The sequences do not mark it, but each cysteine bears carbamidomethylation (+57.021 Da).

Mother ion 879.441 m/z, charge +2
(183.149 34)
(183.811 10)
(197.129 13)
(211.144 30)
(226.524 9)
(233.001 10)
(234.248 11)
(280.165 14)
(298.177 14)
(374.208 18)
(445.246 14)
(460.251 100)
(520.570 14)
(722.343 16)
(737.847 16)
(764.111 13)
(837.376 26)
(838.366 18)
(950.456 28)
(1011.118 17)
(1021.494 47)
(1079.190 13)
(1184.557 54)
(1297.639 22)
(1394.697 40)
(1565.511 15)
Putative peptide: LSYPLYALDFDPTSR - firm, 99%
Explained intensity: 70%
Protein: Guanine nucleotide-exchange factor SEC12 (CTHT_0024240, G0S5B7)
Protein positions: 10-24
Measured neutral mass: 1756.867 Da
Fragment matches: 183.149 int(PL-CO); 211.144 int(PL); 374.208 int(YPL); 445.246 int(PLYA); 460.251 y4; 722.343 y6; 837.376 y7; 950.456 y8; 1021.494 y9; 1184.557 y10; 1297.639 y11; 1394.697 y12

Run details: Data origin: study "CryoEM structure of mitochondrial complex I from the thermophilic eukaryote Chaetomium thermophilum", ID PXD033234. The sample was taken from Thermochaetoides thermophila. Sample conditions: material: purified mitochondrial complex I. Cleavage enzyme: trypsin. Instrument used: Orbitrap Fusion Lumos. Fragmentation used: HCD.